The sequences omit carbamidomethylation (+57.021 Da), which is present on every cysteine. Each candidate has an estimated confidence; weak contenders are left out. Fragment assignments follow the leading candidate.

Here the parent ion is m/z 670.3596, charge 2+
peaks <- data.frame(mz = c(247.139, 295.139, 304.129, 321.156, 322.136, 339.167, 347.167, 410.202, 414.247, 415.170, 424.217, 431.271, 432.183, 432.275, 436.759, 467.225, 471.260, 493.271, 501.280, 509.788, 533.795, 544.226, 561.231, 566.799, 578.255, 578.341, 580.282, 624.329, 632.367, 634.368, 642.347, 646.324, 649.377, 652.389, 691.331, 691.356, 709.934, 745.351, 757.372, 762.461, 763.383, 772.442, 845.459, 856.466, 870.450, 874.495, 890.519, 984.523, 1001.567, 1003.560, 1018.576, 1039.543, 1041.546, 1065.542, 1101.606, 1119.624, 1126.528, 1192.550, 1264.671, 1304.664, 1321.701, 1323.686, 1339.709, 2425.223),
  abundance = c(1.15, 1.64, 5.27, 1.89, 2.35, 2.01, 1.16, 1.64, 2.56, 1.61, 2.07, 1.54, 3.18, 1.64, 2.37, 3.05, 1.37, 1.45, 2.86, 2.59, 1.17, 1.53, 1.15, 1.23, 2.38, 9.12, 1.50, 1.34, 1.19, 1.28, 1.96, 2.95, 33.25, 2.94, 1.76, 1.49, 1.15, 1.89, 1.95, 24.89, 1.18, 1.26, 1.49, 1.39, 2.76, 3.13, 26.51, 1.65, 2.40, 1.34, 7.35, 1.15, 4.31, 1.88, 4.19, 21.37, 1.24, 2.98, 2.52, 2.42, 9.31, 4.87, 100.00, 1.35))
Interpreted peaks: y3+ (431.271), y4+ (578.341), y5+ (649.377), y6+ (762.461), y7+ (890.519), y8+ (1018.576), y8++ (509.788), y9+ (1119.624), b3+ (322.136), b5+ (578.255), b6+ (691.331), b9+ (1065.542), y3-NH3+ (414.247), y8-NH3++ (501.280), y9-H2O+ (1101.606), y10-H2O+ (1264.671), b3-H2O+ (304.129), b4-H2O+ (432.183), b5-NH3+ (561.231), b7-NH3+ (745.351), precursor+ (1339.709)
Assignment: GYTQQLAFRQK - confident, 99%
Mods: none
Chemical formula: C60H94N18O17
Theoretical neutral mass: 1338.7044 Da
Mass error: +0.2 ppm
Bond coverage: 8 of 10
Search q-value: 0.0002
Protein match: Complement C3 (C3, Q2UVX4)
Protein's organism: Bos taurus
Observed mass: 1338.705 Da
Order not fixed by the main ion series: G1-Y2, Q10-K11

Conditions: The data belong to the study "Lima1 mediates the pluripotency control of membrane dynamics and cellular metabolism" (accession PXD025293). The sample analysed here came from Mus musculus. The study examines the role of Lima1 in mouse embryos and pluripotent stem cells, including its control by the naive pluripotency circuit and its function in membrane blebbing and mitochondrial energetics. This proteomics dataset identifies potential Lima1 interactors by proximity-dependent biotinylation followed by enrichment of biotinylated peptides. Recorded for this sample: treatment: proximity-dependent biotinylation of Lima1 interactors; extract: anti-biotin antibody enrichment of biotinylated peptides. The digesting enzyme was trypsin. Recorded on timsTOF Pro. Note that fragments of known charge are reported as if singly charged.